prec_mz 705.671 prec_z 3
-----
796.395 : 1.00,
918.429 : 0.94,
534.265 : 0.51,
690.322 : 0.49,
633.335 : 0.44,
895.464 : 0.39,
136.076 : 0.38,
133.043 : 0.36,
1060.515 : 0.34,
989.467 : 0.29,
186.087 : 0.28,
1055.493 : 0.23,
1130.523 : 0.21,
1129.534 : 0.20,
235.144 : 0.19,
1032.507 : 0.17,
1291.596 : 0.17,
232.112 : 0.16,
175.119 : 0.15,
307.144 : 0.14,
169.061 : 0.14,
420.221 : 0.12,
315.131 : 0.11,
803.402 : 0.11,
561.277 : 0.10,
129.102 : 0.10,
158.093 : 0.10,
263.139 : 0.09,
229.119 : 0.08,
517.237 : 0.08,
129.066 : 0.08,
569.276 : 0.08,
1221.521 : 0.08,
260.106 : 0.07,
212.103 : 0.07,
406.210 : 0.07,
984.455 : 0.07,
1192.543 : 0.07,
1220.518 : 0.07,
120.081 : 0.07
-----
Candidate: RFQEEIDAAC(+57.02)VYVNASSR
Reliability: confident
Calculated mass: 2113.9851 Da | Share of listed intensity explained: 81% | Backbone bonds with an ion: 12 of 17 | Protein match: Gamma-glutamyl phosphate reductase (proA, A0A0B7GY54) | Location: 365-382 | Order not fixed by the main ion series: R1-E4, A15-S17
Matched peaks: 175.12 is y1 | 420.22 is y4 | 534.27 is y5 | 633.34 is y6 | 796.40 is y7 | 895.46 is y8 | 1055.49 is y9 | 561.28 is b4 | 690.32 is b5 | 803.40 is b6 | 918.43 is b7 | 989.47 is b8 | 1060.52 is b9 | 158.09 is y1-17 | 517.24 is y5-17 | 1032.51 is a9 | 186.09 is internal NA | 229.12 is internal ID | 232.11 is internal C(+57.02)V-28 | 235.14 is internal VY-28 | 260.11 is internal C(+57.02)V | 263.14 is internal VY | 120.08 is imm F | 133.04 is imm C(cam) | 136.08 is imm Y

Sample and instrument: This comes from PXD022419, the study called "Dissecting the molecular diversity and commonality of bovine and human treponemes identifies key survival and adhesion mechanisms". Sample details: material: cell pellet. The proteins had been digested by trypsin. Source instrument: Q Exactive.